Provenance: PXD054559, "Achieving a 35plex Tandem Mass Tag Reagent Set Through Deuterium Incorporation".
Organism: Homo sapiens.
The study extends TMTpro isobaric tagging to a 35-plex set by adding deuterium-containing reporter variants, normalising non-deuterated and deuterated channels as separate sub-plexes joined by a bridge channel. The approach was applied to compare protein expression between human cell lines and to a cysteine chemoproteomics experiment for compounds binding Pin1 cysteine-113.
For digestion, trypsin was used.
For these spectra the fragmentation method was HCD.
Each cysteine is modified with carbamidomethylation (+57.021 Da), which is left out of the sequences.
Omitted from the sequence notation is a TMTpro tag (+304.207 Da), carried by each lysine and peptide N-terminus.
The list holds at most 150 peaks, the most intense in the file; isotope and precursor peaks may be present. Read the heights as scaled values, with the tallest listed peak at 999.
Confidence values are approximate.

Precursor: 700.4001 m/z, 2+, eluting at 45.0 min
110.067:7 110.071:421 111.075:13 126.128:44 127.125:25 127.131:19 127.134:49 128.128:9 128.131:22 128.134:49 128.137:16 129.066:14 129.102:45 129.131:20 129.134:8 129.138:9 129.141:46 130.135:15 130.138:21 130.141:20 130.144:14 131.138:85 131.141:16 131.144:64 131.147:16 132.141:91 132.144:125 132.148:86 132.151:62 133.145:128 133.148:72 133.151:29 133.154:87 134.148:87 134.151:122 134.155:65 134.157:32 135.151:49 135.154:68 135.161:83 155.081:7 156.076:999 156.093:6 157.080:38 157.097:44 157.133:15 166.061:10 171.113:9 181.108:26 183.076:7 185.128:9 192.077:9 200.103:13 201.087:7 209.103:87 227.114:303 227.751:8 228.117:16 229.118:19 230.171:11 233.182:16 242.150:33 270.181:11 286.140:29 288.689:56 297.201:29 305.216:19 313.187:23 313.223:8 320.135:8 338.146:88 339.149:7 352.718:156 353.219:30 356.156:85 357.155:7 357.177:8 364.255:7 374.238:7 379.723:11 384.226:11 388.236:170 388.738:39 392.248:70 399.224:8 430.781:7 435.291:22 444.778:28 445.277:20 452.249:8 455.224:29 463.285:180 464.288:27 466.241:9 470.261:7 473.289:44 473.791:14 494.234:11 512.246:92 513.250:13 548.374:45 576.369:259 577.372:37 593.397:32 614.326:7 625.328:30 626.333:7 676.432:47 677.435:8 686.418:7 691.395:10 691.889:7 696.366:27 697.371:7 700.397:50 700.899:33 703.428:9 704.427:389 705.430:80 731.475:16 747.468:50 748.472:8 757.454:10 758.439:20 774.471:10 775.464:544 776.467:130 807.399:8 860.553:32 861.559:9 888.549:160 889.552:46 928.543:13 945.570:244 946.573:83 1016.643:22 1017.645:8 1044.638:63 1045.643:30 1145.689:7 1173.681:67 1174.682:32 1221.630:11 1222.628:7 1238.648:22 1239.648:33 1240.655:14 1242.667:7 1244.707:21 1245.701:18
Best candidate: SALQAIGVEAH (firm, 99%)
PTMs: only the fixed ones | Elemental formula: C55[13C]7H103N15[15N]2O19 | Matched intensity: 88% | From protein: Phospholysine phosphohistidine inorganic pyrophosphate phosphatase (LHPP, Q9H008) | Position in protein: 197-207 | Precursor neutral mass: 1398.786 Da | Cleavage: one end was not made by the enzyme | Residues whose order the peaks leave open: none
Peak assignments: 110.071 imm H, 111.075 imm H isotope, 126.128 tag reporter, 127.125 tag reporter, 127.131 tag reporter, 127.134 tag reporter, 128.128 tag reporter, 128.131 tag reporter, 128.134 tag reporter, 128.137 tag reporter, 129.102 int GV-CO, 129.131 tag reporter, 129.134 tag reporter, 129.138 tag reporter, 129.141 tag reporter, 130.135 tag reporter, 130.138 tag reporter, 130.141 tag reporter, 130.144 tag reporter, 131.138 tag reporter, 131.141 tag reporter, 131.144 tag reporter, 131.147 tag reporter, 132.141 tag reporter, 132.144 tag reporter, 132.148 tag reporter, 132.151 tag reporter, 133.145 tag reporter, 133.148 tag reporter, 133.151 tag reporter, 133.154 tag reporter, 134.148 tag reporter, 134.151 tag reporter, 134.155 tag reporter, 134.157 tag reporter, 135.151 tag reporter, 135.154 tag reporter, 135.161 tag reporter, 156.076 y1, 157.080 y1 isotope, 157.097 int GV, 157.133 int AL-CO, 171.113 int IG, 183.076 int EA-H2O, 185.128 int AL, 200.103 int QA, 201.087 int EA, 209.103 y2-H2O, 227.114 y2, 228.117 y2 isotope, 229.118 int VE, 242.150 int LQ, 270.181 int IGV, 286.140 int GVE, 305.216 cleaved tag, 313.187 int ALQ, 338.146 y3-H2O, 339.149 y3-H2O isotope, 356.156 y3, 357.177 int GVEA, 364.255 a1, 384.226 int ALQA, 392.248 b1, 399.224 int IGVE, 435.291 a2, 455.224 y4, 463.285 b2, 464.288 b2 isotope, 494.234 y5-H2O, 512.246 y5, 513.250 y5 isotope, 548.374 a3, 576.369 b3, 577.372 b3 isotope, 625.328 y6, 626.333 y6 isotope, 676.432 a4, 677.435 a4 isotope, 686.418 b4-H2O, 691.395 prec-H2O^2, 696.366 y7, 697.371 y7 isotope, 700.397 prec^2, 700.899 prec^2 isotope, 704.427 b4, 705.430 b4 isotope, 747.468 a5, 748.472 a5 isotope, 757.454 b5-H2O, 758.439 b5-NH3, 775.464 b5, 776.467 b5 isotope, 807.399 y8-NH3, 860.553 a6, 861.559 a6 isotope, 888.549 b6, 889.552 b6 isotope, 928.543 b7-NH3, 945.570 b7, 946.573 b7 isotope, 1016.643 a8, 1017.645 a8 isotope, 1044.638 b8, 1045.643 b8 isotope, 1145.689 a9, 1173.681 b9, 1174.682 b9 isotope, 1244.707 b10, 1245.701 b10 isotope